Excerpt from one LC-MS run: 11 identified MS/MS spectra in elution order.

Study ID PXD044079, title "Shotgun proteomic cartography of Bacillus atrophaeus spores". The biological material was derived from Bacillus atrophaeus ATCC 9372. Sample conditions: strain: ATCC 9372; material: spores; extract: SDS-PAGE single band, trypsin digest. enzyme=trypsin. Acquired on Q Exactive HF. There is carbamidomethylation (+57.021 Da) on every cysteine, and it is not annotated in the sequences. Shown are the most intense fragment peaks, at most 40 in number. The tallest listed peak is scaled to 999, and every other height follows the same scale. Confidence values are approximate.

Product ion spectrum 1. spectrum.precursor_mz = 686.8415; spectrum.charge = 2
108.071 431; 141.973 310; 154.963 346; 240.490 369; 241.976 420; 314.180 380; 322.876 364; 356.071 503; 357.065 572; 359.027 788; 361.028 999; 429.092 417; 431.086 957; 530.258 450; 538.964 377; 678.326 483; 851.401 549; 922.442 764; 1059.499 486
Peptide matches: {"NKAHASSCALGTR": 0.90}
Bonds covered: 3 of 12; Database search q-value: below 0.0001; Organism: Bacillus atrophaeus; Observed mass: 1371.668 Da; Residues whose order the peaks leave open: N1-A3, S6-R13
Interpreted peaks: 314.180 is b3, 530.258 is y10^2+, 678.326 is prec-NH3^2+, 851.401 is y8, 922.442 is y9, 1059.499 is y10

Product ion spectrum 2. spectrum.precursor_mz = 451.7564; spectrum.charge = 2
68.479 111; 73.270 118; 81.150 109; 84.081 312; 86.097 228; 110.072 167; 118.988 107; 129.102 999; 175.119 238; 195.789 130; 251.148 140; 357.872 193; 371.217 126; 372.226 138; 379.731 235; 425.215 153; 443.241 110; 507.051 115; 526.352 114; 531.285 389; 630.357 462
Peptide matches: {"GSKVNLER": 0.99}
Bonds covered: 4 of 7; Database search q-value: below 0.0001; Organism: Bacillus atrophaeus; Observed mass: 901.498 Da; Residues whose order the peaks leave open: G1-S2, N5-E7
Interpreted peaks: 84.081 is K-NH3 immonium, 86.097 is L/I immonium, 175.119 is y1, 371.217 is y6-NH3^2+, 372.226 is b4, 379.731 is y6^2+, 443.241 is prec-NH3^2+, 531.285 is y4, 630.357 is y5

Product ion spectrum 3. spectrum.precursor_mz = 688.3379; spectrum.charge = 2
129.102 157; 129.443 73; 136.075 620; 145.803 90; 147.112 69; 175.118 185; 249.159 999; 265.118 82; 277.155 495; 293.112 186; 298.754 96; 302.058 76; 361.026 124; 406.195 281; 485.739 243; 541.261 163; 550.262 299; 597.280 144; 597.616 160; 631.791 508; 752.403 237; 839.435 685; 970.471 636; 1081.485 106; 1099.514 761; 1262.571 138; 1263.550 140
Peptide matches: {"IYEMSSNKTFR": 0.99}
Bonds covered: 6 of 10; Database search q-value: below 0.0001; Organism: Bacillus atrophaeus; Observed mass: 1374.661 Da; Residues whose order the peaks leave open: S6-F10
Interpreted peaks: 136.075 is Y immonium, 175.118 is y1, 249.159 is a2, 265.118 is internal-YE-CO, 277.155 is b2, 293.112 is internal-YE, 406.195 is b3, 485.739 is y8^2+, 541.261 is y9-H2O^2+, 550.262 is y9^2+, 631.791 is y10^2+, 752.403 is y6, 839.435 is y7, 970.471 is y8, 1099.514 is y9, 1262.571 is y10

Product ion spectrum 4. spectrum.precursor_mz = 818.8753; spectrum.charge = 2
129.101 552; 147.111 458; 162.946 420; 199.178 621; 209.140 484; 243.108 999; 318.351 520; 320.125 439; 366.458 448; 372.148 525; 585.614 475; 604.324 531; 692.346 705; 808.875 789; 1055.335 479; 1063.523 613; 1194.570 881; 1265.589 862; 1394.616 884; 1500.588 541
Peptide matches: {"NQEAMNSAVLTSDEK": 0.90}
Bonds covered: 6 of 14; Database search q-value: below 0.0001; Organism: Bacillus atrophaeus; Observed mass: 1635.736 Da; Residues whose order the peaks leave open: N1-Q2, N6-V9, L10-E14
Interpreted peaks: 129.101 is y1-H2O, 147.111 is y1, 243.108 is b2, 372.148 is b3, 692.346 is y6, 1063.523 is y10, 1194.570 is y11, 1265.589 is y12

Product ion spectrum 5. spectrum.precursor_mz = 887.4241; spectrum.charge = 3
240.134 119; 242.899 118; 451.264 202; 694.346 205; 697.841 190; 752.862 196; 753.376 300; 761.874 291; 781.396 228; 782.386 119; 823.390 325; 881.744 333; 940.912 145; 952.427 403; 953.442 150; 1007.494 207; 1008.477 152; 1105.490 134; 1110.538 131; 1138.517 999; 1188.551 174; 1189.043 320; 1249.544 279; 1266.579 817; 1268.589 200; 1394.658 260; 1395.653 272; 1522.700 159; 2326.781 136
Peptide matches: {"GNLPNREPEMQKQWEEQDIYR": 0.99}
Bonds covered: 11 of 20; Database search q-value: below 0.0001; Organism: Bacillus atrophaeus; Observed mass: 2659.250 Da; Residues whose order the peaks leave open: G1-L3, P4-E7, P8-E9, Q17-D18, I19-R21
Interpreted peaks: 451.264 is y3, 694.346 is y5, 697.841 is b12^2+, 752.862 is b13-H2O^2+, 761.874 is b13^2+, 781.396 is b7, 823.390 is y6, 881.744 is prec-NH3^3+, 952.427 is y7, 1007.494 is b9, 1105.490 is b18^2+, 1138.517 is b10, 1188.551 is y18^2+, 1189.043 is y18^2+ isotope, 1249.544 is b11-NH3, 1266.579 is b11, 1394.658 is b12, 1395.653 is b12 isotope, 1522.700 is y11

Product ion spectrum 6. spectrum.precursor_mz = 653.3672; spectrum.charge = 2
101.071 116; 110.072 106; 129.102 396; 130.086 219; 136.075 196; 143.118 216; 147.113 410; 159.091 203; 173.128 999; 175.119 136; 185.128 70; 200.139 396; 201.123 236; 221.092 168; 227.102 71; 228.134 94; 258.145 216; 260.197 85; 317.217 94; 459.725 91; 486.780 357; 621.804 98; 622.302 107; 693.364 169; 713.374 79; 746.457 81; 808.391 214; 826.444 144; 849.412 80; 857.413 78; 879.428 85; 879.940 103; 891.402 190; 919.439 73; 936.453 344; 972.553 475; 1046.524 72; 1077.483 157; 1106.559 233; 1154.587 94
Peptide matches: {"YGLPEKMNLIK": 0.99}
Bonds covered: 5 of 10; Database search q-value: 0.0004; Organism: Bacillus atrophaeus; Observed mass: 1304.720 Da; Residues whose order the peaks leave open: Y1-G2, P4-E5, K6-L9
Interpreted peaks: 129.102 is y1-H2O, 130.086 is y1-NH3, 136.075 is Y immonium, 147.113 is y1, 221.092 is b2, 260.197 is y2, 486.780 is y8^2+, 746.457 is y6, 972.553 is y8, 1046.524 is b9

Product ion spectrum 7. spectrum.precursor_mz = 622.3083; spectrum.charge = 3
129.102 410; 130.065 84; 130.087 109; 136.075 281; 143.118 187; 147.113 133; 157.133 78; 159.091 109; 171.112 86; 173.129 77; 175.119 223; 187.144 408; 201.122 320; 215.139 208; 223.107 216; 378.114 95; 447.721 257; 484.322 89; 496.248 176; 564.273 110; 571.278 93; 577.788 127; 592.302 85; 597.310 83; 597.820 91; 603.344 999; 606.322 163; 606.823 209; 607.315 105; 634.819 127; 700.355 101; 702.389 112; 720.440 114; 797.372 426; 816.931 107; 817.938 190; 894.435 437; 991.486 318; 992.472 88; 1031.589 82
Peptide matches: {"TLEWAVSSPPPEYNFK": 0.90}
Bonds covered: 5 of 15; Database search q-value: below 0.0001; Organism: Bacillus atrophaeus; Observed mass: 1863.903 Da; Residues whose order the peaks leave open: T1-L2, E3-S8, P11-F15
Interpreted peaks: 129.102 is y1-H2O, 130.087 is y1-NH3, 136.075 is Y immonium, 147.113 is y1, 159.091 is W immonium, 187.144 is a2, 215.139 is b2, 447.721 is y7^2+, 496.248 is y8^2+, 797.372 is y6, 894.435 is y7, 991.486 is y8

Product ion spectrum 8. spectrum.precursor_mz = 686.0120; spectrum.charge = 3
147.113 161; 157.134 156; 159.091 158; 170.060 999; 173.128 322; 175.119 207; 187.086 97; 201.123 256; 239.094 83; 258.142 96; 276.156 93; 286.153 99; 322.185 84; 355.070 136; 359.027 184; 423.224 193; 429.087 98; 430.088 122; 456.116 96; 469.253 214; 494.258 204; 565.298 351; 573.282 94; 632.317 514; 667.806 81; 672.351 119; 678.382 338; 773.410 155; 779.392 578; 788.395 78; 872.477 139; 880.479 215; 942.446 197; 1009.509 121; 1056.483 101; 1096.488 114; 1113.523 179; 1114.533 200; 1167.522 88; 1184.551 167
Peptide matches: {"TVVKEDTVAGNYFYFFR": 0.99}
Bonds covered: 12 of 16; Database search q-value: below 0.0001; Organism: Bacillus atrophaeus; Observed mass: 2055.014 Da; Residues whose order the peaks leave open: T1-V2, V3-D6
Interpreted peaks: 173.128 is a2, 175.119 is y1, 201.123 is b2, 258.142 is internal-KE, 322.185 is y2, 469.253 is y3, 632.317 is y4, 672.351 is b6, 773.410 is b7, 779.392 is y5, 872.477 is b8, 942.446 is y6, 1056.483 is y7, 1096.488 is y8-NH3, 1113.523 is y8, 1114.533 is y8 isotope, 1167.522 is y9-NH3, 1184.551 is y9

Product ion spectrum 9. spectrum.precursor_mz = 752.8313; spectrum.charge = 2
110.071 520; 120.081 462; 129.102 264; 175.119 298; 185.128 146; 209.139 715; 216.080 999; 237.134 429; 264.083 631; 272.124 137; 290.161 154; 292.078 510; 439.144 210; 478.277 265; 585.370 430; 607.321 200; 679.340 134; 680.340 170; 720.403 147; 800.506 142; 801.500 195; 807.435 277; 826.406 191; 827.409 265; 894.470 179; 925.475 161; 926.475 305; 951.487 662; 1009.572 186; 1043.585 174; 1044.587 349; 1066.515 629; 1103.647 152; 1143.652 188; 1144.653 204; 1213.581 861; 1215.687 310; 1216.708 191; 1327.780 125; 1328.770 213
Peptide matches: {"CMFDGSSIEGFVR": 0.99}
Bonds covered: 9 of 12; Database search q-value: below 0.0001; Organism: Bacillus atrophaeus; Observed mass: 1503.648 Da; Residues whose order the peaks leave open: C1-M2, G10-V12
Interpreted peaks: 120.081 is F immonium, 175.119 is y1, 264.083 is a2, 292.078 is b2, 439.144 is b3, 478.277 is y4, 607.321 is y5, 720.403 is y6, 807.435 is y7, 894.470 is y8, 951.487 is y9, 1066.515 is y10, 1213.581 is y11

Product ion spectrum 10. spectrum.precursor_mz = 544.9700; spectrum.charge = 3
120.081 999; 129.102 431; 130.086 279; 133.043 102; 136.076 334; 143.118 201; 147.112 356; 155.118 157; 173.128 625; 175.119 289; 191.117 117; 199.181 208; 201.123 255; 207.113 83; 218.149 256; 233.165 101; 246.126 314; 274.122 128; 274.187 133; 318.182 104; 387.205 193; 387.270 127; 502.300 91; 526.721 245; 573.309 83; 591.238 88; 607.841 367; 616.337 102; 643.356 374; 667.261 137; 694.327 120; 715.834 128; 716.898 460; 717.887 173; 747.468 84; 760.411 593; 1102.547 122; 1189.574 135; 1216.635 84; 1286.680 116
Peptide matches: {"LSFAGIEREIGELAK": 0.90}
Bonds covered: 6 of 14; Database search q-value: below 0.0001; Organism: Bacillus atrophaeus; Observed mass: 1631.888 Da; Residues whose order the peaks leave open: G5-L13
Interpreted peaks: 120.081 is F immonium, 129.102 is y1-H2O, 130.086 is y1-NH3, 147.112 is y1, 173.128 is a2, 201.123 is b2, 218.149 is y2, 607.841 is y11^2+, 643.356 is y12^2+, 716.898 is y13^2+, 760.411 is y14^2+

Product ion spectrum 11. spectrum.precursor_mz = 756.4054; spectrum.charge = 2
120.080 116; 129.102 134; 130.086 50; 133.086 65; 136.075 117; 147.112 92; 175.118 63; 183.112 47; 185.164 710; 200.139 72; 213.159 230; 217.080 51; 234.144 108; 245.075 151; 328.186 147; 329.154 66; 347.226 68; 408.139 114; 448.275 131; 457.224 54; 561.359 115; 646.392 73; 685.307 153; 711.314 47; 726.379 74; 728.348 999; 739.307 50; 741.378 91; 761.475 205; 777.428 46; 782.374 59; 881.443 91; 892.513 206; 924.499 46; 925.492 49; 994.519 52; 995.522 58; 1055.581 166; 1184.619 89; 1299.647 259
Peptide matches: {"LVDEYMSLLTLSK": 0.99}
Bonds covered: 10 of 12; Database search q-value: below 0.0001; Organism: Bacillus atrophaeus; Observed mass: 1510.796 Da; Residues whose order the peaks leave open: L1-V2, S7-L8
Interpreted peaks: 129.102 is y1-H2O, 130.086 is y1-NH3, 136.075 is Y immonium, 147.112 is y1, 185.164 is a2, 213.159 is b2, 217.080 is internal-DE-CO, 234.144 is y2, 245.075 is internal-DE, 328.186 is b3, 347.226 is y3, 408.139 is internal-DEY, 448.275 is y4, 457.224 is b4, 561.359 is y5, 761.475 is y7, 892.513 is y8, 1055.581 is y9, 1184.619 is y10, 1299.647 is y11